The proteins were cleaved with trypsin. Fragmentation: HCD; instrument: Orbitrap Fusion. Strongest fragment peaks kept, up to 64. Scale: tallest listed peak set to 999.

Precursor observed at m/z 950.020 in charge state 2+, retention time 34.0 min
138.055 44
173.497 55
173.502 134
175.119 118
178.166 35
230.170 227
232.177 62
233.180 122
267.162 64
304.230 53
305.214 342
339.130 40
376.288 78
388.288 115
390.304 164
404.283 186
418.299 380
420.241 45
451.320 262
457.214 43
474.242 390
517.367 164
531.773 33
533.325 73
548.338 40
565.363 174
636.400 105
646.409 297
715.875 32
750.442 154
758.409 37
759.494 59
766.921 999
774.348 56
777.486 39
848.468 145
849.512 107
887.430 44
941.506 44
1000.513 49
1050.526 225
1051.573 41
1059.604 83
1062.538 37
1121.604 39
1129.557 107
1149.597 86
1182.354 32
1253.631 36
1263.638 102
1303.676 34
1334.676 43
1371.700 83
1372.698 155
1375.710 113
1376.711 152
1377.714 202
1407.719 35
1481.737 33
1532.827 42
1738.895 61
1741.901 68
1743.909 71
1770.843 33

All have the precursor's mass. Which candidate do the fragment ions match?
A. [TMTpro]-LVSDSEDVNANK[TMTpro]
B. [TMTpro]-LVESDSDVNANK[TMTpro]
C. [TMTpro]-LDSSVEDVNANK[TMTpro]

Option: B; peptide: [TMTpro]-LVESDSDVNANK[TMTpro]. How many b and y ions match? 12 for A, 16 for B and 12 for C.

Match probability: 99%
Ions assigned: 305.214 (tag ion); 390.304 (a1); 418.299 (b1); 451.320 (y1); 517.367 (b2); 548.338 (y2-NH3); 565.363 (y2); 636.400 (y3); 646.409 (b3); 750.442 (y4); 848.468 (b5); 849.512 (y5); 941.506 (precursor-NH3^2+); 1050.526 (b7); 1051.573 (y7); 1121.604 (a8); 1149.597 (b8); 1253.631 (y9); 1263.638 (b9); 1334.676 (b10); 1481.737 (y11)